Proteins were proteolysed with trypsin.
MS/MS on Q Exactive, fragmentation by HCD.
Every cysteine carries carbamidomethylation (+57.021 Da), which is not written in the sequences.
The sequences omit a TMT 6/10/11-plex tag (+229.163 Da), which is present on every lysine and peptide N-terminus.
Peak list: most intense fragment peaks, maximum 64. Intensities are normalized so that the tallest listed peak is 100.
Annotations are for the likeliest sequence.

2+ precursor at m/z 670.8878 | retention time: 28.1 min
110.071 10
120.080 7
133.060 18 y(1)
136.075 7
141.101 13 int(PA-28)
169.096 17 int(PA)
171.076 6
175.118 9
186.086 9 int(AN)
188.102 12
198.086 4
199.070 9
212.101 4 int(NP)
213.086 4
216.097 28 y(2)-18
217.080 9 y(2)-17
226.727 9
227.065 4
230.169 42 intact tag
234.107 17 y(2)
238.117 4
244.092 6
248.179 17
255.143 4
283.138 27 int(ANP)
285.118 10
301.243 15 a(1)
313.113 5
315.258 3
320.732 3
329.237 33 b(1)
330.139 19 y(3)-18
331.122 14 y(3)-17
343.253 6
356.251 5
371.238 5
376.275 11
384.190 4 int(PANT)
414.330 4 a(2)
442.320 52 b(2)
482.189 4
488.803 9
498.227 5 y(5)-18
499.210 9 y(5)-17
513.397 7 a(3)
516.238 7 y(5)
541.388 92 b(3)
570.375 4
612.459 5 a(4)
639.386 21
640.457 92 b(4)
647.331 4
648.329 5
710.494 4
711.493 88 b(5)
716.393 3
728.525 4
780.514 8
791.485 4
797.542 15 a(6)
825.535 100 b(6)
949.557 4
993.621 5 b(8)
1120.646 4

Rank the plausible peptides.
VLVVANPANTN (0.99)

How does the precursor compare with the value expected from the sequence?
Theoretical m/z = 670.8904, thus error = -3.9 ppm.

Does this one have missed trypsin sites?
Missed cleavages: none.